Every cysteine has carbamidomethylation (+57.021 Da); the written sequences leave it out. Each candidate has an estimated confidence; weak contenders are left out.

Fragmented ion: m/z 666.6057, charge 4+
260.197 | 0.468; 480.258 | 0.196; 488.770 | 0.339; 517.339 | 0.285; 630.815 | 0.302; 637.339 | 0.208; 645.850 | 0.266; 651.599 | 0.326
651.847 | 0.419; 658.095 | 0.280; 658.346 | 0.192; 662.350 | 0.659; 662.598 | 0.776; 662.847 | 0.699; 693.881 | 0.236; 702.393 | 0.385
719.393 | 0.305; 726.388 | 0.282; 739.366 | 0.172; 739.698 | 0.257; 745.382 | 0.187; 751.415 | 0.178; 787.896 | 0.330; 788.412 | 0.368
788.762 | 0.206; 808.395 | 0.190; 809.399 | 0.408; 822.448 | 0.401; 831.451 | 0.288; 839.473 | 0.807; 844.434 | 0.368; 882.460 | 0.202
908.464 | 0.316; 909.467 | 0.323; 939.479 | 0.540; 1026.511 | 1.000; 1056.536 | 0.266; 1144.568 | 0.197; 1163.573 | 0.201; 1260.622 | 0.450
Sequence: (+43.01)-QELGRVIHLSNLPHSGYSDSAVLK
ID confidence: very strong
Cleavages seen: 14 of 23
Species: Homo sapiens
Annotation: 1026.51 is y10 | 839.47 is b7 | 662.60 is precursor-NH3++++ M+1 | 662.85 is precursor-NH3++++ M+2 | 662.35 is precursor-NH3++++ | 939.48 is y9 | 260.20 is y2 | 1260.62 is y12 | 822.45 is b7-NH3 | 702.39 is b12++ | 844.43 is y16++ | 488.77 is b8++ | 787.90 is y15++ | 719.39 is y7 | 630.82 is y12++ | 831.45 is y23+++ | 517.34 is y5 | 726.39 is b6 | 645.85 is b11++ | 693.88 is b12-NH3++ | 637.34 is b11-NH3++ | 882.46 is y8 | 1163.57 is y11 | 1144.57 is b21-NH3++ | 480.26 is b8-NH3++

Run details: Species of origin: Homo sapiens. Sample conditions: strain: U2OS; treatment: untreated; time: 0 h; extract: His10-SUMO-2 conjugate purification (denaturing). The digestion used trypsin. Fragmentation: HCD.